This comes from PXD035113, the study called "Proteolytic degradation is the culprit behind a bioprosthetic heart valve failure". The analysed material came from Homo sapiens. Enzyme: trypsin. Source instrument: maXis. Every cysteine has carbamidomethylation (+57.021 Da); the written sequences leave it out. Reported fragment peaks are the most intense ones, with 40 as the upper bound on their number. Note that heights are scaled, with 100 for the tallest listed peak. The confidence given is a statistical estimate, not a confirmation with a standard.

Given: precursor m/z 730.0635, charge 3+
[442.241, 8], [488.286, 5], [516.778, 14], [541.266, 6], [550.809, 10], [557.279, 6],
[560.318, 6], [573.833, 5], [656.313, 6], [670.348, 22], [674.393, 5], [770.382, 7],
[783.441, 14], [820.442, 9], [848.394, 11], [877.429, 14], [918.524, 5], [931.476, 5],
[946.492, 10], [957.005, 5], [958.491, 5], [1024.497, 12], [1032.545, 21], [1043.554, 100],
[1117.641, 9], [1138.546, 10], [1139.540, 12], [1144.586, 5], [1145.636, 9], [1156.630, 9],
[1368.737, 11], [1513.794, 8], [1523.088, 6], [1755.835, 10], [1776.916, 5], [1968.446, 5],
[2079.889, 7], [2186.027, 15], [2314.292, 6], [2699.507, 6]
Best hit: FKLGLDFPNLPYLIDGTHK 0.99
Formula: C105H158N24O27; Calculated mass: 2187.1728 Da; Error: -1.9 ppm; Backbone bonds with an ion: 9 of 18; Precursor neutral mass: 2187.169 Da; Residues whose order the peaks leave open: F1-K2, L3-D6, F7-P8, I14-D15, G16-K19
Interpreted peaks: {"y4": 442.241, "b9++": 516.778, "y6": 670.348, "b6": 674.393, "y7": 783.441, "b8": 918.524, "y8": 946.492, "y17++": 957.005, "b9": 1032.545, "y9": 1043.554, "a10": 1117.641, "b10": 1145.636, "y10": 1156.630}